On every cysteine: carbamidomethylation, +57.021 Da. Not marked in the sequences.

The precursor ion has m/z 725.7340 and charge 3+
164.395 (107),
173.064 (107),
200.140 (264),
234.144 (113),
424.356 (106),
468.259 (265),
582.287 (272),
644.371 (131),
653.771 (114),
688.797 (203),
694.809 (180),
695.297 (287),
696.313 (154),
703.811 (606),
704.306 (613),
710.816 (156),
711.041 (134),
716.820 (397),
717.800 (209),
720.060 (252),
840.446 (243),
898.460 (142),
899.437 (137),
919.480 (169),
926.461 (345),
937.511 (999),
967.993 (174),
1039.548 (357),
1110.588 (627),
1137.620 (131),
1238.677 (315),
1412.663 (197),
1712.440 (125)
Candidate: EDIQRGQVLAKPGTITPHSK, 0.90
Mods: none | Monoisotopic mass: 2174.1808 Da | Error: -0.3 ppm | Matched intensity: 45% | Organism: Bacillus atrophaeus | Observed mass: 2174.180 Da
Labelled peaks:
m/z 200.14: int. AK
m/z 234.14: y2
m/z 468.26: y4
m/z 644.37: y18 3+
m/z 720.06: prec-NH3 3+
m/z 840.45: y8
m/z 926.46: b8
m/z 937.51: y9
m/z 1039.55: b9
m/z 1110.59: b10
m/z 1238.68: b11

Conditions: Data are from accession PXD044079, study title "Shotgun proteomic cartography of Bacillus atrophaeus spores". Organism(s): Bacillus atrophaeus ATCC 9372. Sample details: strain: ATCC 9372; material: spores; extract: SDS-PAGE single band, trypsin digest. The protease here was trypsin. The experiment used Q Exactive HF as its mass spectrometer.